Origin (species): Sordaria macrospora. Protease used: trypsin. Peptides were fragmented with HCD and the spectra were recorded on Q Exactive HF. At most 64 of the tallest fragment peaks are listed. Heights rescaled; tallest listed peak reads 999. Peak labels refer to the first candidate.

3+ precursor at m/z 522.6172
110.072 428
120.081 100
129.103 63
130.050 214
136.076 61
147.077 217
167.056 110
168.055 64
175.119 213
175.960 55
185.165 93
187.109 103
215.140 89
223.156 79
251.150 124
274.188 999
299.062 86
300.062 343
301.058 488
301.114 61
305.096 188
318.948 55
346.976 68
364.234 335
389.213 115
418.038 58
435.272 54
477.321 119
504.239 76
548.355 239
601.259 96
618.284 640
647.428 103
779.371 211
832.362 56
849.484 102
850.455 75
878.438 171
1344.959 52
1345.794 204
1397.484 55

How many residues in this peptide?
Number of residues: 14.

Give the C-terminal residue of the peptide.
R, arginine.

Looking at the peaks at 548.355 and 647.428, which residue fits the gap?
The separation is 99.073, consistent with valine (V) at residue mass 99.068.

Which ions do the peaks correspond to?
110.072 = H immonium; 175.119 = y1; 187.109 = int(VS); 223.156 = int(LH-CO); 251.150 = int(LH); 274.188 = y2; 364.234 = b3; 389.213 = y3; 435.272 = int(LHLA); 477.321 = b4; 504.239 = y4; 548.355 = b5; 601.259 = y5-NH3; 618.284 = y5; 647.428 = b6; 849.484 = b8

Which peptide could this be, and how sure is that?
1) LLHLAVSDVNDDVR: firm, 99%

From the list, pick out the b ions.
b3, b4, b5, b6 and b8.

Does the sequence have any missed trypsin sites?
None were missed.

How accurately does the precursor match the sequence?
Calc. m/z 522.6142, error +5.6 ppm.